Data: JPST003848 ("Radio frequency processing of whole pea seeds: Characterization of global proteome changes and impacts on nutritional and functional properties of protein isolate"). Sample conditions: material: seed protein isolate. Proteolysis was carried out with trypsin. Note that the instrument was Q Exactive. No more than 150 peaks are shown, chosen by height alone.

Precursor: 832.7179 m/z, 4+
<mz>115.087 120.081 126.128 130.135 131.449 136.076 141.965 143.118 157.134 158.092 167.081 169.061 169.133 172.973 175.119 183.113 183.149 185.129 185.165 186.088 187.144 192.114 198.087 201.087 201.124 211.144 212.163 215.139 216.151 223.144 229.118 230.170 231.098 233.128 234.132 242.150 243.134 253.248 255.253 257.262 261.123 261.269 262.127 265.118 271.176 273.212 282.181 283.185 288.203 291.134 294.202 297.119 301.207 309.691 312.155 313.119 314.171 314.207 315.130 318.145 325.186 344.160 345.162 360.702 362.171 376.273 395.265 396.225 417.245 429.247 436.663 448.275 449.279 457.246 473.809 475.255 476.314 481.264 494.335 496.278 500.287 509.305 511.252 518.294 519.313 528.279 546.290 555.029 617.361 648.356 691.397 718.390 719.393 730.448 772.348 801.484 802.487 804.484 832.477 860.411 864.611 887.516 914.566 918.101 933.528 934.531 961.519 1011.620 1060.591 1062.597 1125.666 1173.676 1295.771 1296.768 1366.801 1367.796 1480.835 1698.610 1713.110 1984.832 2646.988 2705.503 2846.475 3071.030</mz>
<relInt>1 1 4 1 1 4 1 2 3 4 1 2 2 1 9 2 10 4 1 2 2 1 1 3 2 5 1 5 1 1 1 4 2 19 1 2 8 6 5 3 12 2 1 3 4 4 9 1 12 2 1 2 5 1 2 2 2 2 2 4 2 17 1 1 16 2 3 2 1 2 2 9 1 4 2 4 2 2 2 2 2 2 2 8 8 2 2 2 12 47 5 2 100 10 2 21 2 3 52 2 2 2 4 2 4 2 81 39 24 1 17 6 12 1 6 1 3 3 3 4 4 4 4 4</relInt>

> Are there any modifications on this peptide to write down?
Yes, namely a TMT 6/10/11-plex tag on the N-terminus.

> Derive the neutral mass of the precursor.
3326.842 Da; that is (m/z − 1.00728) times 4.

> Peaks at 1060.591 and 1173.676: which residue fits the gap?
The interval measures 113.085 and matches leucine or isoleucine (L/I), residue mass 113.084.

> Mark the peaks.
120.081 is immonium F, 126.128 is reporter, 130.135 is reporter, 136.076 is immonium Y, 157.134 is AL-CO internal, 158.092 is y1-NH3, 175.119 is y1, 183.113 is VT-H2O internal, 183.149 is IP-CO internal, 185.129 is AL internal, 186.088 is NA internal, 187.144 is TL-CO internal, 201.087 is AE internal, 201.124 is VT internal, 211.144 is IP internal, 215.139 is TL internal, 229.118 is EV internal, 230.170 is tag ion, 231.098 is TE internal, 233.128 is PY-CO internal, 234.132 is PY-CO internal M+1, 242.150 is AGL internal, 243.134 is LE internal, 261.123 is PY internal, 262.127 is PY internal M+1, 265.118 is YT internal, 271.176 is y2-NH3, 273.212 is a1, 282.181 is PIA internal, 283.185 is PIA internal M+1, 288.203 is y2, 297.119 is AEN-H2O internal, 301.207 is b1, 314.171 is EAL internal, 314.207 is IVT internal, 315.130 is AEN internal, 325.186 is LNP internal, 344.160 is PYT-H2O internal, 345.162 is PYT-H2O internal M+1, 362.171 is PYT internal, 395.265 is PIAI internal, 396.225 is NPIA internal, 417.245 is y3, 448.275 is b2, 449.279 is b2 M+1, 475.255 is IPYT internal, 494.335 is PIAIV internal, 500.287 is y4-H2O, 518.294 is y4, 519.313 is b3, 546.290 is PYTLA internal, 617.361 is y5, 648.356 is b4, 691.397 is a5, 719.393 is b5, 730.448 is y6, 801.484 is y7, 802.487 is y7 M+1, 914.566 is y8, 933.528 is a7, 934.531 is a7 M+1, 961.519 is b7, 1011.620 is y9, 1060.591 is b8, 1125.666 is y10, 1173.676 is b9, 1295.771 is y12, 1296.768 is y12 M+1, 1366.801 is y13, 1367.796 is y13 M+1

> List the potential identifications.
1. [+229.1629]-AFAEALEVIPYTLAENAGLNPIAIVTELR (prob. 99%)